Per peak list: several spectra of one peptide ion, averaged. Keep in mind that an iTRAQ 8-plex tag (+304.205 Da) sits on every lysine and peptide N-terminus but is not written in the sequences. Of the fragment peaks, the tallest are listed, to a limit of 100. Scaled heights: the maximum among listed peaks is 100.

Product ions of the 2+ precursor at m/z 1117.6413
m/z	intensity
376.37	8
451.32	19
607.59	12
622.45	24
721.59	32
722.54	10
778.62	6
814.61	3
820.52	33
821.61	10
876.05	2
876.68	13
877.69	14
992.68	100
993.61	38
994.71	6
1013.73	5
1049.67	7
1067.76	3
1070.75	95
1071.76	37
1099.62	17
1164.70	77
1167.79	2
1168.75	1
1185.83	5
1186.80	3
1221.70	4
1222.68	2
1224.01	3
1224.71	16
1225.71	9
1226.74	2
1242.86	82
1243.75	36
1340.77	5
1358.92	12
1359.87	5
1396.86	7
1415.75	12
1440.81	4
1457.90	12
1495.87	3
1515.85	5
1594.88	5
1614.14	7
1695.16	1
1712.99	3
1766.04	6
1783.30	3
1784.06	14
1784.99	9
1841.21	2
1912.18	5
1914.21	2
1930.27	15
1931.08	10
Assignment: AFVVVGDGN[Deamidated]GHVGLGVK (prob. 99%)
PTMs: deamidation on N9 | Formula: C87[13C]14H164N26[15N]2O28 | Calculated mass: 2233.2680 Da | Matched intensity: 88% | Bonds covered: 13 of 16 | Stretches of unproven order: F2-V3, G13-L14, G15-V16
Peak assignments: 376.37 b1, 451.32 y1, 607.59 y3, 622.45 b3, 721.59 b4, 722.54 b4 M+1, 814.61 b14²⁺, 820.52 b5, 821.61 b5 M+1, 876.68 y6, 877.69 b6, 992.68 b7, 993.61 b7 M+1, 1013.73 y7, 1049.67 b8, 1070.75 y8, 1071.76 y8 M+1, 1164.70 b9, 1167.79 y9-H2O, 1185.83 y9, 1186.80 y9 M+1, 1221.70 b10, 1222.68 b10 M+1, 1224.71 y10-H2O, 1225.71 y10-H2O M+1, 1242.86 y10, 1243.75 y10 M+1, 1358.92 b11, 1359.87 b11 M+1, 1396.86 y12-H2O, 1440.81 b12-NH3, 1457.90 b12, 1495.87 y13-H2O, 1594.88 y14-H2O, 1695.16 y15-NH3, 1766.04 b16-H2O, 1784.06 b16, 1784.99 b16 M+1, 1841.21 y16-H2O

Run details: The specimen is from Arabidopsis thaliana. Dissociation method: CID. Fragment tolerance: 0.5 m/z.